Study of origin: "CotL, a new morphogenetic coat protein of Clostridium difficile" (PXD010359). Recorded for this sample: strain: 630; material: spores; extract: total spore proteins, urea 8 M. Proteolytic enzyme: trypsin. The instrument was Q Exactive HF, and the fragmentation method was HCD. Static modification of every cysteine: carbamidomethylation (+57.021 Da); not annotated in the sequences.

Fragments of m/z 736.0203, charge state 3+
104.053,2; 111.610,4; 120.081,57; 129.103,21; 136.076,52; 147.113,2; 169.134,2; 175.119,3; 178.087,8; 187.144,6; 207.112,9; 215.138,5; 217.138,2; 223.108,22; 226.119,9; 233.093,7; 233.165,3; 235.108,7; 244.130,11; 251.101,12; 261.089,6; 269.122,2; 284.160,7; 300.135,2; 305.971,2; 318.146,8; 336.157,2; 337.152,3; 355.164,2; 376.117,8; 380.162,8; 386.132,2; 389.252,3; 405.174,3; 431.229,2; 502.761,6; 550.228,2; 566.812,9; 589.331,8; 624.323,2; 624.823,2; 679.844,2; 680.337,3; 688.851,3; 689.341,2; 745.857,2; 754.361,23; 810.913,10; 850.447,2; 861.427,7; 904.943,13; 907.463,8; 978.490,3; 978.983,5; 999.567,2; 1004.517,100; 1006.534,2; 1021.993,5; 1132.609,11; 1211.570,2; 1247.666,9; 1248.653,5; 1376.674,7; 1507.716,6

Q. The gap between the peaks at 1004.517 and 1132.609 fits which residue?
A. Measured gap 128.092 versus residue mass 128.095: a match to lysine (K).

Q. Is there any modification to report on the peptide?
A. No.

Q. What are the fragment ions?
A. 175.119: y1 +R, 389.252: y3 +LT, 589.331: y5 +AE, 850.447: y7 +NF, 907.463: y8 +G, 1004.517: y9 +P, 502.761: y9 2+, 1132.609: y10 +K, 566.812: y10 2+, 624.323: y11 2+ +D, 1376.674: y12 +E, 688.851: y12 2+, 1507.716: y13 +M, 754.361: y13 2+, 810.913: y14 2+ +I, 861.427: y15 2+ +T, 904.943: y16 2+ +S, 978.490: y17 2+ +F, 1021.993: y18 2+ +S, 251.101: b2 +YS, 679.844: y12-H2O 2+, 680.337: y12-NH3 2+, 745.857: y13-NH3 2+, 233.093: b2-H2O, 380.162: b3-H2O, 223.108: a2, 187.144: int(TI-CO), 207.112: int(SF-CO), 215.138: int(TI), 235.108: int(SF), 244.130: int(DK), 261.089: int(ME), 318.146: int(FST-H2O), 336.157: int(FST), 376.117: int(MED), 104.053: imm M, 120.081: imm F, 136.076: imm Y, 624.823: y11 2+ isotope, 978.983: y17 2+ isotope

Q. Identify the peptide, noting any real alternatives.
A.
#1 YSFSTIMEDKPGNFAELTR, probability 99%